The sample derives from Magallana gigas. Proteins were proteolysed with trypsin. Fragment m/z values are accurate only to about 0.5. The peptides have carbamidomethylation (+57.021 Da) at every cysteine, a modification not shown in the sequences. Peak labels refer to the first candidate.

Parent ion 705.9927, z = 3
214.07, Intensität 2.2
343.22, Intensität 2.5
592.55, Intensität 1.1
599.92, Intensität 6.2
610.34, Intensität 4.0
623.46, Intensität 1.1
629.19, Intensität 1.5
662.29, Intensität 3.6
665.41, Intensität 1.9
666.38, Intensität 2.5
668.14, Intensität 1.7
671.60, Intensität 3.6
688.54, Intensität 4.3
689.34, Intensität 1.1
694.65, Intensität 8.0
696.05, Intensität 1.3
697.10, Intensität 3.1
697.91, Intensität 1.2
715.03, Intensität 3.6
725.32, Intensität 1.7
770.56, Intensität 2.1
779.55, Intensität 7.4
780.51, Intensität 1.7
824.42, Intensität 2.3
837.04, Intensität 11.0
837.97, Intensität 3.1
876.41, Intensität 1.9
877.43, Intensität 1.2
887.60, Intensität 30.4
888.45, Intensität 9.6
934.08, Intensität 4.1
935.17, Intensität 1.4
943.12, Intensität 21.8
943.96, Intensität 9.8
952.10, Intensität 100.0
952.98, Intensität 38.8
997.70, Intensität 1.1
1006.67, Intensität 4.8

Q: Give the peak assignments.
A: 214.07: b2+ | 343.22: b3+ | 610.34: y5+ | 666.38: y11++ | 715.03: y12++ | 725.32: y6+ | 770.56: y13-H2O++ | 779.55: y13++ | 824.42: y7+ | 837.04: y14++ | 887.60: y15++ | 943.12: y16-H2O++ | 952.10: y16++

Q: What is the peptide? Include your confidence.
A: NVETDEPFNFVVDPDNHK, probability 0.99

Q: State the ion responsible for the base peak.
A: The signal at m/z 952.10 corresponds to y16++, namely the last 16 residues (ETDEPFNFVVDPDNHK), charge 2+.

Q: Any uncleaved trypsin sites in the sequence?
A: The peptide contains none.